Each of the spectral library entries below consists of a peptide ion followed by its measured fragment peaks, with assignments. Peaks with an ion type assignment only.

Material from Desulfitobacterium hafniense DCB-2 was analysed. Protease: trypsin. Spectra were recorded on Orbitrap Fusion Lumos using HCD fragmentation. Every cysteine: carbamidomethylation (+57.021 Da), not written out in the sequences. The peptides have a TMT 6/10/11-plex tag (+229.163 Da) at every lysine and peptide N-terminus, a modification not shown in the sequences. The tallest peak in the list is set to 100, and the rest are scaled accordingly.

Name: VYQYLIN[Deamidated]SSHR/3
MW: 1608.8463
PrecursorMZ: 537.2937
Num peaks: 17
110.07 8 imm. H
136.08 24 imm. Y
175.12 11 y1
225.10 4 int. SH
230.17 16 whole tag
301.25 4 a1
329.24 7 b1
486.24 16 y4
492.30 10 b2
592.37 9 a3
601.27 18 y5
602.35 23 b3-H2O
620.36 100 b3
714.36 11 y6
755.43 5 a4
783.43 16 b4
896.51 5 b5
Est. probability: 0.99

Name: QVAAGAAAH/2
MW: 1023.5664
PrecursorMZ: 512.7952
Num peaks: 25
110.07 47 imm. H
156.08 100 y1
200.10 2 int. AAG
209.10 7 y2-H2O
227.12 21 y2
230.17 9 whole tag
271.14 1 int. AAGA
298.15 3 y3
330.24 7 a1
358.23 21 b1
369.19 1 y4
429.31 5 a2
457.30 20 b2
500.34 2 a3
528.34 23 b3
568.29 1 y7
571.38 2 a4
599.38 16 b4
656.40 45 b5
699.44 13 a6
727.43 49 b6
770.48 3 a7
798.47 33 b7
841.52 2 a8
869.51 11 b8
Est. probability: 0.99

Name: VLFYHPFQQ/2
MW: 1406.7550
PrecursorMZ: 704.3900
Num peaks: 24
101.07 7 imm. Q
110.07 49 imm. H
120.08 8 imm. F
136.08 9 imm. Y
217.13 36 int. PF-CO
230.17 22 whole tag
235.12 5 int. HP
245.13 16 int. PF
257.13 26 y2-H2O
258.11 23 y2-NH3
275.14 5 y2
276.14 7 int. FQ
301.25 12 a1
329.24 18 b1
373.19 18 int. PFQ
442.33 46 b2
445.26 18 b5²⁺
519.26 6 y4
561.40 16 a3
589.40 100 b3
724.46 28 a4
752.46 94 b4
861.52 17 a5
889.52 27 b5
Est. probability: 0.99

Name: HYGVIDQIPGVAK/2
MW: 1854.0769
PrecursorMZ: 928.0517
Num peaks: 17
110.07 12 imm. H
230.17 82 whole tag
339.24 21 a1
367.23 45 b1
376.28 28 y1
447.32 17 y2
530.30 14 b2
587.32 27 b3
658.39 14 a4
686.39 29 b4
700.46 100 y5
799.47 19 b5
914.50 48 b6
924.58 12 y7-NH3
1042.56 42 b7
1056.63 11 y8
1155.64 13 b8
Est. probability: 0.99

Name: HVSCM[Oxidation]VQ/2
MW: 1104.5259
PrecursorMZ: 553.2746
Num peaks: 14
110.07 26 imm. H
147.08 51 y1
230.17 58 whole tag
246.15 27 y2
348.18 50 b4-H2O²⁺
357.19 48 b4²⁺
367.23 100 b1
430.70 27 b5²⁺
466.30 47 b2
535.32 16 b3-H2O
685.37 19 a4
713.36 74 b4
796.40 20 b5-CH4SO
860.40 28 b5
Est. probability: 0.99